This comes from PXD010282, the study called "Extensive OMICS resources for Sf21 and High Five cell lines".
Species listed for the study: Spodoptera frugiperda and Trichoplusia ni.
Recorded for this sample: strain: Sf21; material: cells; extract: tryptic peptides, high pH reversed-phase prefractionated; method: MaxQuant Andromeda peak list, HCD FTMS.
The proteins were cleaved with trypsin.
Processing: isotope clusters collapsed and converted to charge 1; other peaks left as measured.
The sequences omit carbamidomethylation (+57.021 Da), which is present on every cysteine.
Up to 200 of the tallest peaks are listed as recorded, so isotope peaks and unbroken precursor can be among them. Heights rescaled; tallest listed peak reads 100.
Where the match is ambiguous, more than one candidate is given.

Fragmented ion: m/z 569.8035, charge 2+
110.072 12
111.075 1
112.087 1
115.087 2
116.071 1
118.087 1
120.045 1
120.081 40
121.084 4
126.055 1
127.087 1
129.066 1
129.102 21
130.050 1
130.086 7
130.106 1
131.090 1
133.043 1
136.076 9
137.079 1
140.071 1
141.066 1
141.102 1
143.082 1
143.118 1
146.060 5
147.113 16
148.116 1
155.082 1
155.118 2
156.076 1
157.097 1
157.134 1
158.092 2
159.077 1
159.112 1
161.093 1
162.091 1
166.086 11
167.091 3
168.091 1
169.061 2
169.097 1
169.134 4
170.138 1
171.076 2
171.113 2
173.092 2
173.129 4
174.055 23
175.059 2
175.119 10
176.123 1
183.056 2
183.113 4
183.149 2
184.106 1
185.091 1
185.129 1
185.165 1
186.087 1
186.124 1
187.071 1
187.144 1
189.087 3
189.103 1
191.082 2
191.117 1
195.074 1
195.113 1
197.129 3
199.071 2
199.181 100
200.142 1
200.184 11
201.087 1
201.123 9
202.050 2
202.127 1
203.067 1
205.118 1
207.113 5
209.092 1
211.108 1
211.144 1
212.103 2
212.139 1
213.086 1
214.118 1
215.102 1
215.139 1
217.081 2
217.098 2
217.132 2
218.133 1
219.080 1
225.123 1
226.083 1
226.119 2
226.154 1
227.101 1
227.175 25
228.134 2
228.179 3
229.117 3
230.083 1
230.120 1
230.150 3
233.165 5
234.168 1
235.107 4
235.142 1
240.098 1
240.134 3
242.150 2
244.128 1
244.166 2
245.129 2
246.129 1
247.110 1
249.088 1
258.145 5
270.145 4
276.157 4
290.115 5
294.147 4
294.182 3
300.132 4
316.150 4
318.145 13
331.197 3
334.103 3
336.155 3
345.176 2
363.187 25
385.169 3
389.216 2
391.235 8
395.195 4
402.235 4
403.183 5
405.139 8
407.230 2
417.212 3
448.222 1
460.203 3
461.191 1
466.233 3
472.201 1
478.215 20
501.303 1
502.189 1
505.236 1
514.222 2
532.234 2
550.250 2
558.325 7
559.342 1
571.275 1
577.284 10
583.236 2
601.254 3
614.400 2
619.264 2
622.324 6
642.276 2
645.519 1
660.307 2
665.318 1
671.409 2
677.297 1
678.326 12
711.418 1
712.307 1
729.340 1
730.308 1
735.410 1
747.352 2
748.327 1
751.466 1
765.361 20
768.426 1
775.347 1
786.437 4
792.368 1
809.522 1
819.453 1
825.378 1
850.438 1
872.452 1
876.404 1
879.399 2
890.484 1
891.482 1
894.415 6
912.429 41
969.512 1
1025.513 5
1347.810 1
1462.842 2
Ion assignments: [(147.11, "y1+ +K"), (276.16, "y2+ +E"), (363.19, "y3+ +S"), (478.22, "y4+ +D"), (577.28, "y5+ +V"), (678.33, "y6+ +T"), (765.36, "y7+ +S"), (912.43, "y8+ +F"), (1025.51, "y9+ +I"), (227.18, "b2+ +II"), (129.10, "y1-H2O+"), (130.09, "y1-NH3+"), (258.15, "y2-H2O+"), (345.18, "y3-H2O+"), (460.20, "y4-H2O+"), (461.19, "y4-NH3+"), (747.35, "y7-H2O+"), (894.42, "y8-H2O+"), (199.18, "a2+"), (161.09, "int ST-CO"), (171.08, "int ST-H2O"), (173.13, "int TV-CO"), (183.11, "int TV-H2O"), (189.09, "int ST"), (199.07, "int SE-H2O"), (201.12, "int TV"), (203.07, "int DS"), (207.11, "int FS-CO"), (215.10, "int VD"), (217.08, "int SE"), (217.10, "int FS-H2O"), (235.11, "int FS"), (316.15, "int TVD"), (318.15, "int FST-H2O"), (336.16, "int FST"), (403.18, "int STVD"), (120.08, "imm F"), (121.08, "imm F iso1"), (130.11, "y1-H2O+ iso1"), (131.09, "y1-NH3+ iso1"), (148.12, "y1+ iso1"), (200.18, "a2+ iso1"), (202.13, "int TV iso1"), (228.18, "b2+ iso1")]
Proposed peptide: IIFSTVDSEK - confident
PTMs: none; Chemical formula: C51H83N11O18; Precursor error: +0.6 ppm; Intensity explained: 59%; Bond coverage: 9 of 9; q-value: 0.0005; Precursor neutral mass: 1137.592 Da